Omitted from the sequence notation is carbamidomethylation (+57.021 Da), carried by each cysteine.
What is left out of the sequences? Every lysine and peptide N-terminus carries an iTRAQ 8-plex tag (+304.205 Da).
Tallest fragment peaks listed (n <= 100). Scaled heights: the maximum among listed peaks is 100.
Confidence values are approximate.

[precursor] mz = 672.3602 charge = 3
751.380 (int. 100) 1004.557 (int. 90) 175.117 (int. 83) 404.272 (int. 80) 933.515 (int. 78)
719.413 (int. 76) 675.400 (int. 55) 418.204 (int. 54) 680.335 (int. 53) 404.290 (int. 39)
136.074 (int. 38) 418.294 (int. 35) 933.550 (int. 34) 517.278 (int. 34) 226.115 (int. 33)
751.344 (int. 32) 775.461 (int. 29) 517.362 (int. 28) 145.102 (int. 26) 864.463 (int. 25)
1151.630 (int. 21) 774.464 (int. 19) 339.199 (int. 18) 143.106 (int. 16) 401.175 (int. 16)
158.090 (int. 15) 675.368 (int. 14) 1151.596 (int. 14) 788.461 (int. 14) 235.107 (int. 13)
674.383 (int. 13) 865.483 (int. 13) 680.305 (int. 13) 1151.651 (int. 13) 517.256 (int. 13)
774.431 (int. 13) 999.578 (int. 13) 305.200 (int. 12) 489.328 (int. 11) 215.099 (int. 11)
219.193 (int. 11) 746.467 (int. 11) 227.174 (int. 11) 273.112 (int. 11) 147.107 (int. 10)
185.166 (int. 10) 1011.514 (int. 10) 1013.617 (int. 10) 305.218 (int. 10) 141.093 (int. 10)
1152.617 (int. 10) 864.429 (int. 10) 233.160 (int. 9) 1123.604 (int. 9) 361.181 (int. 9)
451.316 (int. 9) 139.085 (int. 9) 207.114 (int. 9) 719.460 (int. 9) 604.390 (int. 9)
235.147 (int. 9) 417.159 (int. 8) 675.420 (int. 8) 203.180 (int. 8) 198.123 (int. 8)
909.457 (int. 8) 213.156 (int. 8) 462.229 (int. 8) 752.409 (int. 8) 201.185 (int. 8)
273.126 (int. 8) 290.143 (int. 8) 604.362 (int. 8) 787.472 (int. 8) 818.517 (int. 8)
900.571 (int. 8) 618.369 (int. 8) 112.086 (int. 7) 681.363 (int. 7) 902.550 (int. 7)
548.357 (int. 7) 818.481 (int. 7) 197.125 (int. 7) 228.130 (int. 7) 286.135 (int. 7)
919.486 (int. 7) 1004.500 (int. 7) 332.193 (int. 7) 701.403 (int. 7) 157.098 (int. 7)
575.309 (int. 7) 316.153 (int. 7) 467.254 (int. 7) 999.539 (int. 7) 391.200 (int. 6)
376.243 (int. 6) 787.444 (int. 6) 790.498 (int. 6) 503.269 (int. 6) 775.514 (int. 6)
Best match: VLSDVDAFIAYVGADR
ID confidence: 99%
PTMs: only the fixed ones
Molecular formula: C84[13C]7H143N22[15N]O28
Precursor mass error: -4.5 ppm
Matched intensity: 50%
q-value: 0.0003
Protein match: Importin N-terminal domain-containing protein (XPO5, A0ABI7ZAZ4)
Order not shown by the fragments: none
Ions assigned: {"imm(R-NH3)": 112.086, "imm(Y)": 136.074, "VG internal": 157.098, "y1-NH3": 158.090, "y1": 175.117, "DV internal": 215.099, "AY internal": 235.107, "y2": 290.143, "AFI internal": 332.193, "y3": 361.181, "y4-NH3": 401.175, "b1": 404.272, "SDVD internal": 417.159, "y4": 418.204, "y5": 517.278, "b2": 517.362, "b3": 604.390, "y6": 680.335, "b4-H2O": 701.403, "b4": 719.413, "y7": 751.380, "a5": 790.498, "b5": 818.481, "y8": 864.463, "b6": 933.515, "b7": 1004.557, "y9": 1011.514, "b8": 1151.630}
Further peaks fit a co-eluting peptide: IAEGVPQLLIVLTADR, charge 3, m/z 671.40; its peaks: y4 462.229, b2 489.328, y5 575.309, b3 618.369, y6 674.383, b5 774.464, b7 999.578

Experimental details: The specimen is from Felis catus. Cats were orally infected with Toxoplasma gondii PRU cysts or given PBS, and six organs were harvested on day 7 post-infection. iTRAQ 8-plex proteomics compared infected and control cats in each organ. Sample details: time: 7 days post-infection. Proteins were cut into peptides with trypsin. The measurements were made on TripleTOF 5600.